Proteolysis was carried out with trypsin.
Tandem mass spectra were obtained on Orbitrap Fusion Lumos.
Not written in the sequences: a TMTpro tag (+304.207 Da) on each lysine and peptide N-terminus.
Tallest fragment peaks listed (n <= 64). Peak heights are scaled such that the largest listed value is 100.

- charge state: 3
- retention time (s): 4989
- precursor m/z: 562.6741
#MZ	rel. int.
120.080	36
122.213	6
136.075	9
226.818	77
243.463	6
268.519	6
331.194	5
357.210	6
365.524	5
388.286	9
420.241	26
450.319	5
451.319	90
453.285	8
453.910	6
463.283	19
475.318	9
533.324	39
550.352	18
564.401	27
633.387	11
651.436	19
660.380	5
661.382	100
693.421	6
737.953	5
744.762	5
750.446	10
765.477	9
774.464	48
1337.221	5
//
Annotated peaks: 451.32 = y1 +K, 564.40 = y2 +L, 651.44 = y3 +S, 765.48 = y4 +N, 420.24 = b1 +D, 533.32 = b2 +L, 661.38 = b3 +Q, 774.46 = b4 +I, 633.39 = a3, 120.08 = imm(F)
Putative IDs:
* DLQIFNSLK (99%)
PTMs: only the fixed ones
Molecular formula: C65[13C]14H130N14[15N]4O21
Monoisotopic mass: 1685.0009 Da
Precursor error: -0.3 ppm
Backbone bonds with an ion: 8 of 8
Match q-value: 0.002
Neutral mass: 1685.000 Da